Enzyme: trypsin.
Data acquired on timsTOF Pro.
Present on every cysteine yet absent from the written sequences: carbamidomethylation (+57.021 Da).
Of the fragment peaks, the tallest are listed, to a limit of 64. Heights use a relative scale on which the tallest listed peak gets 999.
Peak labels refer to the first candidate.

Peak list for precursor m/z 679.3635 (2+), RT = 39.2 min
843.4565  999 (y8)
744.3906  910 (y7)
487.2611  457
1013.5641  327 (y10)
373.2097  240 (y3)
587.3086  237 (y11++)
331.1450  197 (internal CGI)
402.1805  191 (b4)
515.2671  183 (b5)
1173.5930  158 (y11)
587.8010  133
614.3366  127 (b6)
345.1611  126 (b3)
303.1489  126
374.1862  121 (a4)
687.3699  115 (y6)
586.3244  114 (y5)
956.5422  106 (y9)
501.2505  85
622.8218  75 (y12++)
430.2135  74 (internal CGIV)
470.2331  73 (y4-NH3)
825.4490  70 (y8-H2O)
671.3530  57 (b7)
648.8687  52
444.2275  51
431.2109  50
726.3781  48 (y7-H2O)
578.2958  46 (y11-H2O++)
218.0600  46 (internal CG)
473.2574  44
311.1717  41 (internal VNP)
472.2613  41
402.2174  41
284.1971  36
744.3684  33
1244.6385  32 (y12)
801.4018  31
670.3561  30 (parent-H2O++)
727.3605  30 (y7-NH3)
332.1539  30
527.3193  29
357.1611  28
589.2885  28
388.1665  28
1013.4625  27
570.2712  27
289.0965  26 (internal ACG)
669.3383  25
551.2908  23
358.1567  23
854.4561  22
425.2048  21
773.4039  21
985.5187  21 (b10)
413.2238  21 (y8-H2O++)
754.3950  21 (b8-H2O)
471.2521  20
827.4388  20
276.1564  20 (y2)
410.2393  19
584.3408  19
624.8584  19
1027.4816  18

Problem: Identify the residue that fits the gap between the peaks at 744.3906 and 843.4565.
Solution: Subtraction gives 99.0659, which matches the residue mass of valine (V) (99.0684).

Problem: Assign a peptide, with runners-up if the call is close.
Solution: LACGIVGTVNPEK
Estimated confidence: very high, 99%
Other possibilities: none